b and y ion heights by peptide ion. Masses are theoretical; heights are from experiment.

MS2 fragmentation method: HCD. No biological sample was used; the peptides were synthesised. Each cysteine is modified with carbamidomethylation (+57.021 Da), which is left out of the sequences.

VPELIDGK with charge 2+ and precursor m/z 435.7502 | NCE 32
1) add_peak(147.1128, 64) "y1"
2) add_peak(197.1284, 46) "b2"
3) add_peak(204.1343, 5) "y2"
4) add_peak(326.1711, 18) "b3"
5) add_peak(545.3293, 18) "y5"
6) add_peak(674.3719, 100) "y6"

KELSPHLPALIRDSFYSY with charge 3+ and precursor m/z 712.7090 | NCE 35
1) add_peak(182.0812, 100) "y1"
2) add_peak(258.1448, 4) "b2"
3) add_peak(269.1132, 59) "y2"
4) add_peak(346.6899, 58) "b6++"
5) add_peak(371.2289, 4) "b3"
6) add_peak(403.2320, 6) "b7++"
7) add_peak(432.1765, 2) "y3"
8) add_peak(451.7584, 1) "b8++"
9) add_peak(458.2609, 12) "b4"
10) add_peak(487.2769, 3) "b9++"
11) add_peak(555.3137, 15) "b5"
12) add_peak(692.3726, 23) "b6"
13) add_peak(735.9250, 1) "b13++"
14) add_peak(779.4410, 4) "b14++"
15) add_peak(805.4567, 14) "b7"
16) add_peak(852.9752, 6) "b15++"
17) add_peak(902.5094, 2) "b8"
18) add_peak(934.5069, 4) "b16++"
19) add_peak(937.4050, 2) "y7"
20) add_peak(978.0229, 1) "b17++"
21) add_peak(1050.4891, 4) "y8"
22) add_peak(1163.5731, 3) "y9"
23) add_peak(1234.6102, 3) "y10"
24) add_peak(1331.6631, 14) "y11"

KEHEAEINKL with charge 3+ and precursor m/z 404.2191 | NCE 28
1) add_peak(132.1019, 63) "y1"
2) add_peak(198.1055, 15) "b3++"
3) add_peak(244.1656, 5) "y4++"
4) add_peak(258.1448, 11) "b2"
5) add_peak(260.1969, 78) "y2"
6) add_peak(262.6268, 53) "b4++"
7) add_peak(298.1454, 54) "b5++"
8) add_peak(362.6667, 60) "b6++"
9) add_peak(374.2398, 100) "y3"
10) add_peak(395.2037, 98) "b3"
11) add_peak(419.2087, 18) "b7++"
12) add_peak(476.2302, 22) "b8++"
13) add_peak(477.2562, 9) "y8++"
14) add_peak(487.3239, 83) "y4"
15) add_peak(524.2463, 57) "b4"
16) add_peak(540.2776, 10) "b9++"
17) add_peak(541.7775, 23) "y9++"
18) add_peak(595.2834, 28) "b5"
19) add_peak(616.3665, 65) "y5"
20) add_peak(687.4036, 34) "y6"
21) add_peak(724.3260, 74) "b6"
22) add_peak(816.4462, 10) "y7"
23) add_peak(837.4101, 33) "b7"
24) add_peak(951.4531, 18) "b8"

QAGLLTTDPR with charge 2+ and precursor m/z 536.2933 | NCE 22
1) add_peak(175.1190, 1) "y1"
2) add_peak(200.1030, 8) "b2"
3) add_peak(257.1244, 3) "b3"
4) add_peak(272.1717, 100) "y2"
5) add_peak(351.6927, 1) "y6++"
6) add_peak(370.2085, 7) "b4"
7) add_peak(387.1987, 3) "y3"
8) add_peak(408.2347, 1) "y7++"
9) add_peak(436.7455, 1) "y8++"
10) add_peak(472.2640, 1) "y9++"
11) add_peak(483.2926, 5) "b5"
12) add_peak(488.2463, 8) "y4"
13) add_peak(584.3402, 2) "b6"
14) add_peak(589.2940, 33) "y5"
15) add_peak(685.3879, 1) "b7"
16) add_peak(702.3781, 23) "y6"
17) add_peak(800.4149, 23) "b8"
18) add_peak(815.4622, 2) "y7"
19) add_peak(872.4836, 11) "y8"
20) add_peak(943.5208, 2) "y9"

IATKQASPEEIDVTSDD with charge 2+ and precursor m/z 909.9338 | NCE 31
1) add_peak(134.0448, 6) "y1"
2) add_peak(185.1284, 18) "b2"
3) add_peak(249.0717, 60) "y2"
4) add_peak(286.1761, 8) "b3"
5) add_peak(336.1038, 35) "y3"
6) add_peak(414.2711, 5) "b4"
7) add_peak(437.1514, 72) "y4"
8) add_peak(463.7507, 4) "b9++"
9) add_peak(528.2720, 30) "b10++"
10) add_peak(536.2198, 12) "y5"
11) add_peak(542.3297, 23) "b5"
12) add_peak(584.8140, 8) "b11++"
13) add_peak(613.3668, 52) "b6"
14) add_peak(642.3275, 70) "b12++"
15) add_peak(651.2468, 10) "y6"
16) add_peak(691.8618, 8) "b13++"
17) add_peak(700.3988, 100) "b7"
18) add_peak(742.3856, 20) "b14++"
19) add_peak(764.3309, 9) "y7"
20) add_peak(797.4516, 5) "b8"
21) add_peak(843.4150, 1) "b16++"
22) add_peak(853.3918, 9) "y16++"
23) add_peak(893.3735, 1) "y8"
24) add_peak(926.4942, 18) "b9"
25) add_peak(1055.5367, 33) "b10"
26) add_peak(1119.4688, 34) "y10"
27) add_peak(1168.6208, 34) "b11"
28) add_peak(1206.5009, 7) "y11"
29) add_peak(1283.6478, 38) "b12"
30) add_peak(1382.7162, 29) "b13"
31) add_peak(1483.7639, 5) "b14"

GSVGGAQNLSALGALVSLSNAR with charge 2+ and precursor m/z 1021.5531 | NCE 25
1) add_peak(175.1190, 12) "y1"
2) add_peak(246.1561, 7) "y2"
3) add_peak(358.1721, 4) "b5"
4) add_peak(360.1990, 8) "y3"
5) add_peak(429.2092, 6) "b6"
6) add_peak(447.2310, 39) "y4"
7) add_peak(557.2678, 12) "b7"
8) add_peak(560.3151, 12) "y5"
9) add_peak(647.3471, 84) "y6"
10) add_peak(671.3107, 6) "b8"
11) add_peak(746.4155, 45) "y7"
12) add_peak(784.3948, 22) "b9"
13) add_peak(842.9706, 5) "y17++"
14) add_peak(859.4996, 30) "y8"
15) add_peak(871.4268, 13) "b10"
16) add_peak(899.9921, 9) "y19++"
17) add_peak(930.5367, 22) "y9"
18) add_peak(942.4639, 12) "b11"
19) add_peak(949.5264, 6) "y20++"
20) add_peak(987.5582, 100) "y10"
21) add_peak(1055.5480, 16) "b12"
22) add_peak(1100.6422, 45) "y11"
23) add_peak(1171.6793, 36) "y12"
24) add_peak(1258.7114, 94) "y13"
25) add_peak(1296.6907, 7) "b15"
26) add_peak(1371.7954, 25) "y14"
27) add_peak(1395.7590, 13) "b16"
28) add_peak(1485.8384, 25) "y15"
29) add_peak(1613.8970, 13) "y16"